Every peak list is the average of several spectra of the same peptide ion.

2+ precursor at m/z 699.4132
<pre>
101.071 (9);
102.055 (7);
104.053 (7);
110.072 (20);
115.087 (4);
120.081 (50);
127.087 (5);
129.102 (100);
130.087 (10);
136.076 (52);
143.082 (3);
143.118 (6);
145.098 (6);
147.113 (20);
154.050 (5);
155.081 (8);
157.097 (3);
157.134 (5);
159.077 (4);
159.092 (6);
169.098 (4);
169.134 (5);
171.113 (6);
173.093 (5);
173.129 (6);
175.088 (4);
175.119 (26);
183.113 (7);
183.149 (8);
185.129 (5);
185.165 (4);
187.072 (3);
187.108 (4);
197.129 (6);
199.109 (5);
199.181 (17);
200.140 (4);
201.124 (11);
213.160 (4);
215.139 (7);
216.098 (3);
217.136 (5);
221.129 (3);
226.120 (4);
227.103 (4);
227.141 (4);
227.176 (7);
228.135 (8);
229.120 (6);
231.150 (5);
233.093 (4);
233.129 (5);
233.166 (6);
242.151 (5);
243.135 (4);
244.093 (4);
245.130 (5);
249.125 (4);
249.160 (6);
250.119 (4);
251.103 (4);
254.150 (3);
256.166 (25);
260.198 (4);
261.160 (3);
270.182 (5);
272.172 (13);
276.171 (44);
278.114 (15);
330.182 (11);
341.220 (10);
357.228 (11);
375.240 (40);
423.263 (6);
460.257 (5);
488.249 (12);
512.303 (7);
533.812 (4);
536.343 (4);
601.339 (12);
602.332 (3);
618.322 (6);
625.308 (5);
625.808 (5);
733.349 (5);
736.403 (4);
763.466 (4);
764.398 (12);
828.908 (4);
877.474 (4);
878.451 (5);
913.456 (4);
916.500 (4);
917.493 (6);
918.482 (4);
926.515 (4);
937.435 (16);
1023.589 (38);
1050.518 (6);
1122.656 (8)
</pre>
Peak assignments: 147.113: y1 +K, 260.198: y2 +I, 423.263: y3 +Y, 536.343: y4 +I, 763.466: y7 +GGL, 1023.589: y9 +PY, 512.303: y9²⁺, 1122.656: y10 +V, 276.171: b2 +FK, 375.240: b3 +V, 129.102: y1-H2O, 130.087: y1-NH3, 357.228: b3-H2O, 618.322: b5-NH3, 228.135: internal GGL, 278.114: internal YGG, 341.220: internal GGLI, 488.249: internal PYGGL, 601.339: internal PYGGLI, 120.081: immonium F, 136.076: immonium Y, 602.332: internal PYGGLI 13C
Best candidate: FKVPYGGLIYIK
Certainty: very high
Mods: none
Elemental formula: C71H108N14O15
Intensity explained: 49%
Taxon: Escherichia coli

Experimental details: This one is from Escherichia coli. MS/MS fragmentation: HCD.